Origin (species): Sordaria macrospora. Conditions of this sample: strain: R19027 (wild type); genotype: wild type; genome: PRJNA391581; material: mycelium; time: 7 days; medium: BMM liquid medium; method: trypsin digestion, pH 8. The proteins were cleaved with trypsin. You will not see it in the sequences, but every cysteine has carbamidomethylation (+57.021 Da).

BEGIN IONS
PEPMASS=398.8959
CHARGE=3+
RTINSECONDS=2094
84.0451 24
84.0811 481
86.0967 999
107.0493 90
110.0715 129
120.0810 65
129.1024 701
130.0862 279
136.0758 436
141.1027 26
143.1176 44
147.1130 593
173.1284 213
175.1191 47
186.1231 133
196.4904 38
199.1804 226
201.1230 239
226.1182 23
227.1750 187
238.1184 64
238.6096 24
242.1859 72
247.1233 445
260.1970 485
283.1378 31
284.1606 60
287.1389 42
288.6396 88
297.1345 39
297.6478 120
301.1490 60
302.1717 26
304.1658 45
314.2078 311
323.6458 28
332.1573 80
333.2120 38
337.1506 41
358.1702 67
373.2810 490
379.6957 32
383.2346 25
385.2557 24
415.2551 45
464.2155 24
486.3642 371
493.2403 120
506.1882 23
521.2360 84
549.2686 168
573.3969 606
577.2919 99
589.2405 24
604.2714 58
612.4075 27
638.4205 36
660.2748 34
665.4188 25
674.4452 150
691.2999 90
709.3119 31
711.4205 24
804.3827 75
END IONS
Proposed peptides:
1. GKDGYTSLLIK	99%
Mods: none | Mass error: +0.2 ppm | Matched intensity: 79% | Protein: 5'-nucleotidase (SMACR_07294, A0A8S8ZNS7) | Position in protein: 478-488 | Species: Sordaria macrospora | Precursor neutral mass: 1193.666 Da | Stretches of unproven order: G1-K2
Peaks accounted for: {"y1": 147.11, "y2": 260.20, "y3": 373.28, "y4": 486.36, "y5": 573.40, "y6": 674.45, "b2": 186.12, "b3": 301.15, "b4": 358.17, "b5": 521.24, "b7": 709.31, "y1-H2O": 129.10, "y1-NH3": 130.09, "y2-H2O": 242.19, "b3-H2O": 283.14, "b6-H2O": 604.27, "b7-H2O": 691.30, "b8-H2O": 804.38, "a5": 493.24, "SL-CO internal": 173.13, "LL-CO internal": 199.18, "SL internal": 201.12, "LL internal": 227.18, "TSL-H2O internal": 284.16, "TSL internal": 302.17, "SLL internal": 314.21, "TSLL internal": 415.26, "KDGY internal": 464.22, "immonium K-NH3": 84.08, "immonium L/I": 86.10, "immonium Y": 136.08}